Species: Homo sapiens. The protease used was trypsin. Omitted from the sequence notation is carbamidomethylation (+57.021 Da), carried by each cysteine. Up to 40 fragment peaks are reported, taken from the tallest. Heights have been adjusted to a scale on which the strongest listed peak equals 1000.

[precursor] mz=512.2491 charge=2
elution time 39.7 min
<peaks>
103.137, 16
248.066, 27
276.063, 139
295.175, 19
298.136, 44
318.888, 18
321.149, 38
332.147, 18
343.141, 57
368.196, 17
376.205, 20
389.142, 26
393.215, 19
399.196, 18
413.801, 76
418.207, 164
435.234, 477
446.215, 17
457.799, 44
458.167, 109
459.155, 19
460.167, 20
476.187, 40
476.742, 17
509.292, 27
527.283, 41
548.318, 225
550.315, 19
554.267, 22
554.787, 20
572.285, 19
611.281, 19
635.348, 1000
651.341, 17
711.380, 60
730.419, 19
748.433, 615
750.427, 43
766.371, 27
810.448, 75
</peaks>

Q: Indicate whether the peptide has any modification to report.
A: Negative.

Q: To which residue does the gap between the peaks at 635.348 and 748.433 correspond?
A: Observed difference: 113.085. Matching residue: leucine or isoleucine (L/I). Residue mass: 113.084.

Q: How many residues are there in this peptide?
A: 8 amino acid residues.

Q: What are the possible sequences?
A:
- DCLSIPYR, 99%

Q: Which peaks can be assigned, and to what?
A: {"y5": 635.348, "y6": 748.433, "y3": 435.234, "y4": 548.318, "y3-NH3": 418.207, "b2": 276.063, "b4-H2O": 458.167, "a2": 248.066, "b3": 389.142, "y6-H2O": 730.419, "y7-NH3²⁺": 446.215}